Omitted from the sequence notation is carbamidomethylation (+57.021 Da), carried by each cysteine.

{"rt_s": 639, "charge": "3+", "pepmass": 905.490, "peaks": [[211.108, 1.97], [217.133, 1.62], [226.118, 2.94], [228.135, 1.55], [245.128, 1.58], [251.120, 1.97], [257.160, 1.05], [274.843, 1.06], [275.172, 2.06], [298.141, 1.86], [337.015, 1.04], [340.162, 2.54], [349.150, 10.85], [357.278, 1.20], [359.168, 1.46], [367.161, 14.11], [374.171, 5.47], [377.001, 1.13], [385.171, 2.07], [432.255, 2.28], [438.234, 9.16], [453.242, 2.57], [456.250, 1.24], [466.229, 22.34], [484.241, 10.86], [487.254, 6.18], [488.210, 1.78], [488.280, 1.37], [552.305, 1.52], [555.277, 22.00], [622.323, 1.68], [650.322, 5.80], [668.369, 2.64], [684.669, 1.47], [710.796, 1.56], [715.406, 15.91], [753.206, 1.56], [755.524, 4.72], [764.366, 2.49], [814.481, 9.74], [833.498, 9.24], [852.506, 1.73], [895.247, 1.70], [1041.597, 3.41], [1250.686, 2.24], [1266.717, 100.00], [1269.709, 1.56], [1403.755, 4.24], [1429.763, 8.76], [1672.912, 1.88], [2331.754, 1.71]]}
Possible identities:
* QVSSVALNPFELYPQNLVNLNVQK (90%)
PTMs: none
Molecular formula: C123H196N32O37
Observed mass: 2713.448 Da
Order not shown by the fragments: Q1-V2, S3-L12, P14-Q15, N16-L17, N19-L20, N21-V22, Q23-K24
Fragment assignments: b2-NH3 (211.108); internal PF-CO (217.133); internal PQ (226.118); b2 (228.135); internal PF (245.128); y2-H2O (257.160); y2 (275.172); b3-NH3 (298.141); internal PQN (340.162); internal NPF (359.168); internal PFE (374.171); b4-NH3 (385.171); internal PQNL (453.242); b5-NH3 (484.241); internal PFEL (487.254); internal NPFE (488.210); y4 (488.280); b6-NH3 (555.277); b7-NH3 (668.369); y6 (715.406); y7 (814.481); y9 (1041.597); y11 (1266.717); y12 (1429.763)

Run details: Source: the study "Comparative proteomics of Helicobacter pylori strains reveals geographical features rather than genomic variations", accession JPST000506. Sample conditions: organism: Helicobacter pylori. Peptides were produced with trypsin as the protease.